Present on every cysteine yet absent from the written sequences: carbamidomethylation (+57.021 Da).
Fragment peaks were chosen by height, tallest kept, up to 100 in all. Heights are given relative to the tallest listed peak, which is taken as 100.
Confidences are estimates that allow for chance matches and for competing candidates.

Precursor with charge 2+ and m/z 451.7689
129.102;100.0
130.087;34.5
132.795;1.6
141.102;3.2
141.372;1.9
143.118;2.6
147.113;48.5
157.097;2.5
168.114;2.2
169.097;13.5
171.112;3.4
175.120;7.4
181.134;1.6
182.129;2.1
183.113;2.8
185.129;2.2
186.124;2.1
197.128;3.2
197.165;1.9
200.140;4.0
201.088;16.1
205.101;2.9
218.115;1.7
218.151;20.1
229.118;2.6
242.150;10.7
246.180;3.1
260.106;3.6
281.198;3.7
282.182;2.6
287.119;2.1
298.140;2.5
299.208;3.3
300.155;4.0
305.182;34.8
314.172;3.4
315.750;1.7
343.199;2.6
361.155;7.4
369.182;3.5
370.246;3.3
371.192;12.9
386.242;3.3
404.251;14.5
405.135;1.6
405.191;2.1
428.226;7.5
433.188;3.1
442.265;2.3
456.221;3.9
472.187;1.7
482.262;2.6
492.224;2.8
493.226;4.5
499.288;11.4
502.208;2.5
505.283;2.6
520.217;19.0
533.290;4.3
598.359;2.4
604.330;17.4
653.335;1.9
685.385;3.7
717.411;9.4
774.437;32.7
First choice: KGLAEVSAK [high]
PTMs: none
Mass error: -0.0 ppm
Bond coverage: 8 of 8
Protein match: Triosephosphate isomerase (tpiA, Q73NB9)
Neutral mass: 901.523 Da
Stretches of unproven order: none
Assignments:
129.10,y1-H2O
130.09,y1-NH3
143.12,internal GL-CO
147.11,y1
168.11,b2-H2O
169.10,b2-NH3
171.11,internal GL
185.13,internal LA
186.12,b2
200.14,y2-H2O
201.09,internal AE
218.15,y2
229.12,internal EV
242.15,internal GLA
281.20,b3-H2O
282.18,b3-NH3
299.21,b3
300.16,internal AEV
305.18,y3
314.17,internal LAE
343.20,b7++
370.25,b4
371.19,internal GLAE
386.24,y4-H2O
404.25,y4
482.26,b5-NH3
499.29,b5
533.29,y5
598.36,b6
604.33,y6
685.39,b7
717.41,y7
774.44,y8

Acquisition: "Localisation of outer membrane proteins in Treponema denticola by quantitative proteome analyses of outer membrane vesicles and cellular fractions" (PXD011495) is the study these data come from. The sample comes from Treponema denticola ATCC 35405. Sample conditions: strain: ATCC 35405. Proteins were digested with trypsin. MS/MS acquired on Q Exactive.